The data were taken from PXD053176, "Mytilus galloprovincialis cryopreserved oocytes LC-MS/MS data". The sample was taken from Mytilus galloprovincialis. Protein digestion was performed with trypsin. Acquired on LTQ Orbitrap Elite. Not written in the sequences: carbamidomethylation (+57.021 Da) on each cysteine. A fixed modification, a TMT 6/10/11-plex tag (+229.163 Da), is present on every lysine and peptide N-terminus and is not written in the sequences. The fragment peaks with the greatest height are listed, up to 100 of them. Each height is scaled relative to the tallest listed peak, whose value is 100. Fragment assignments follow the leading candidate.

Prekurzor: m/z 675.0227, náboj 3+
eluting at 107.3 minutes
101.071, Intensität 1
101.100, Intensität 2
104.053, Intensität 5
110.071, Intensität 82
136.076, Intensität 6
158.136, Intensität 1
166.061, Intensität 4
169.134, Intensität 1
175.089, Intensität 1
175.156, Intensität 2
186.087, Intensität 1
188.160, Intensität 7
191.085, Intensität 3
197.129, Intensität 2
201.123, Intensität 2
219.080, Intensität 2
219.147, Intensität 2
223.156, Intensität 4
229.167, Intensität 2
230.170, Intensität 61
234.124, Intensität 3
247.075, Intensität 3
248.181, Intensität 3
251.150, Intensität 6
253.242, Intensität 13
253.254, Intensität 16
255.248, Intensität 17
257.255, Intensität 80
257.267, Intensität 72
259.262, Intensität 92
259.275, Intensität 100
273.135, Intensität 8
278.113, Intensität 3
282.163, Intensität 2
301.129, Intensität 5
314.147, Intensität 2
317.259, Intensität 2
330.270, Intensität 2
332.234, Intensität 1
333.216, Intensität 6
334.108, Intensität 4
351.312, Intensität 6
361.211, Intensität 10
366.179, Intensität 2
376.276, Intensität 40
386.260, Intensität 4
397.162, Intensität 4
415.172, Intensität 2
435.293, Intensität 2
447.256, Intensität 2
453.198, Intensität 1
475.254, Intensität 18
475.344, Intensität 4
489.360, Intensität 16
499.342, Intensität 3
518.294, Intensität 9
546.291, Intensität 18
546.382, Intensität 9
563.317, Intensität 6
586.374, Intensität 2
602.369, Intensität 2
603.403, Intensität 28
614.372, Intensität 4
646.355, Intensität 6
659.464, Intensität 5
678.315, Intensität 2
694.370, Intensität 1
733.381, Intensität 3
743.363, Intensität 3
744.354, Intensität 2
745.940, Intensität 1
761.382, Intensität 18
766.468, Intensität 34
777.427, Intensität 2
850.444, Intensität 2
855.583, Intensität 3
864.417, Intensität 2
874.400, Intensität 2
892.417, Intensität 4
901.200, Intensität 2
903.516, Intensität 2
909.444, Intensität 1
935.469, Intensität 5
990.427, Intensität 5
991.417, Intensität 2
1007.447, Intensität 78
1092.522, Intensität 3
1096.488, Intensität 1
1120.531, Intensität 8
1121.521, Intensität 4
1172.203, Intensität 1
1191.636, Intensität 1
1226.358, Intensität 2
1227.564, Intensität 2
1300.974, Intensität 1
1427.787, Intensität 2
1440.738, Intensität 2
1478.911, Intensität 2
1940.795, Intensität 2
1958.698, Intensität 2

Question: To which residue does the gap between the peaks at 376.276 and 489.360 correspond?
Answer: Between the peaks lies a gap of 113.084, matching leucine or isoleucine (L/I), for which the residue mass is 113.084.

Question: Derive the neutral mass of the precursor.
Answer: 2022.046 Da, from (m/z − 1.00728) × 3.

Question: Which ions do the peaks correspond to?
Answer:
mz,ion
101.071,immonium Q
104.053,immonium M
110.071,immonium H
136.076,immonium Y
230.170,tag ion
314.147,int NAQ
333.216,a1
334.108,int SMD
361.211,b1
366.179,int DLH
376.276,y1
415.172,int HYN
447.256,a2
475.254,b2
489.360,y2
518.294,a3
546.291,b3
586.374,y3-NH3
603.403,y3
744.354,b5-NH3
761.382,b5
766.468,y4
892.417,b6
990.427,b7-NH3
1007.447,b7
1120.531,b8

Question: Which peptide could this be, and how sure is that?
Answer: MNAQSMDLHYNIK
Est. probability: 0.99
Other candidates: none in contention

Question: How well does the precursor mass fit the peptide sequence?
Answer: Calc. m/z 675.0217, error +1.5 ppm.

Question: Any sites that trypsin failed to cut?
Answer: None.

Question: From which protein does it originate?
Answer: Uncharacterized protein (MGAL_10B021028, A0A8B6HNG0), residues 151 to 163.

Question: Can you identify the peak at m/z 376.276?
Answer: m/z 376.276 is identified as y1, representing the last residue (K), charge 1+.